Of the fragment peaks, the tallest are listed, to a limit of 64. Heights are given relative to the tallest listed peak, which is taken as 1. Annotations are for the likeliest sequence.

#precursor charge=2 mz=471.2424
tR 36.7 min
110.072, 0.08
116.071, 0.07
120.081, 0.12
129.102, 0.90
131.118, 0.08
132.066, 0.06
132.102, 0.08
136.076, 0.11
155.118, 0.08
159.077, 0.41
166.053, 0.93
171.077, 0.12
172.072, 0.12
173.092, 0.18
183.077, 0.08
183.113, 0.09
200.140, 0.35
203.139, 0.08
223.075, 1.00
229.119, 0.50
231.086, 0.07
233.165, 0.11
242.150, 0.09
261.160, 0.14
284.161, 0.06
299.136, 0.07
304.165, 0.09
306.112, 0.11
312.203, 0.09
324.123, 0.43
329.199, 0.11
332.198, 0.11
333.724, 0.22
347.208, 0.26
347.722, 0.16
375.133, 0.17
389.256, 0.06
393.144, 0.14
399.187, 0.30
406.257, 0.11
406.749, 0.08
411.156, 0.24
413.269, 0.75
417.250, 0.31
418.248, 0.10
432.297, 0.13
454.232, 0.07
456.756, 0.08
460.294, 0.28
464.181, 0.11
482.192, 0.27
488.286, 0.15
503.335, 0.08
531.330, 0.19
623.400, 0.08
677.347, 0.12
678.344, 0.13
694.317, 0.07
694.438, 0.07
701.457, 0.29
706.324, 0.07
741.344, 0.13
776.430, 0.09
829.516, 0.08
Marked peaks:
Imm-F: 120.08
y2-CH4SO: 159.08
y1: 166.05
b2-NH3: 183.11
b2: 200.14
y2: 223.08
y3-H2O: 306.11
y3: 324.12
b3-H2O: 329.20
int. FIA: 332.20
b3: 347.21
int. KFI: 389.26
y4-H2O: 393.14
y4: 411.16
a4: 432.30
b4: 460.29
y5-H2O: 464.18
y5: 482.19
a5: 503.34
b5: 531.33
y7-CH4SO: 678.34
b8: 776.43
Rank 1: AKFIASTGM[Oxidation]
ID confidence: almost certain, 99%
Modifications: oxidation on M9 | Calculated mass: 940.4688 Da | Protein: Pre-mRNA-processing factor 19 (PRPF19, Q9UMS4) | Species: Homo sapiens

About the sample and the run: This one is from Homo sapiens. Experimental condition: extract: HLA-I bound peptides (immunoprecipitation). Protease treatment was omitted before the peptides were measured. The instrument was Orbitrap Fusion Lumos, and the fragmentation method was HCD.